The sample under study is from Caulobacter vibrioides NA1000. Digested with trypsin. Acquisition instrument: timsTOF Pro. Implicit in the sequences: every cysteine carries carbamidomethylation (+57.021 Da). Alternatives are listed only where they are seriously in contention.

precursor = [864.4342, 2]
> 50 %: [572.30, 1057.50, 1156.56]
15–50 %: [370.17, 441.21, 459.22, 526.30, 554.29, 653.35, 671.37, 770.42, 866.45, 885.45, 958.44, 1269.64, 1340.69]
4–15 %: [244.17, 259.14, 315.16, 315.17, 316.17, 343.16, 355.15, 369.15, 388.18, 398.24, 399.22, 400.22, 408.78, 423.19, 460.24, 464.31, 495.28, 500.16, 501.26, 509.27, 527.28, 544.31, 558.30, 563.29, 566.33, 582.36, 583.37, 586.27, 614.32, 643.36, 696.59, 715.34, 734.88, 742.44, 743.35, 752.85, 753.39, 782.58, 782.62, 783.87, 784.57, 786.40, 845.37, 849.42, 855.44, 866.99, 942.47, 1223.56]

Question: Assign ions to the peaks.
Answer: 526.30 [y5] | 770.42 [y7 +PF] | 885.45 [y8 +N[Deamidated]] | 942.47 [y9 +G] | 1057.50 [y10 +D] | 1156.56 [y11 +V] | 1269.64 [y12 +L] | 1340.69 [y13 +A] | 734.88 [y15^2+ +GA] | 388.18 [b5] | 459.22 [b6 +A] | 572.30 [b7 +L] | 671.37 [b8 +V] | 786.40 [b9 +D] | 958.44 [b11 +GN[Deamidated]] | 509.27 [y5-17] | 753.39 [y7-17] | 370.17 [b5-18] | 441.21 [b6-18] | 554.29 [b7-18] | 653.35 [b8-18] | 855.44 [precursor-18^2+] | 399.22 [ALVD internal]

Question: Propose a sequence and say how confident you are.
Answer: TASGAALVDGN[Deamidated]PFPNAPK
Posterior probability: 99%

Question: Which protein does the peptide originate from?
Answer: TonB-dependent receptor (CCNA_02048, A0A0H3C9P0), residues 606 to 623.

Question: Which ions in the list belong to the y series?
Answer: y5, y7, y8, y9, y10, y11, y12, y13 and y15.

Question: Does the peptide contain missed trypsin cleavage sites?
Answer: None.

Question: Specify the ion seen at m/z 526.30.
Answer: The peak at m/z 526.30 comes from y5, that is, the last 5 residues (PNAPK), charge 1+.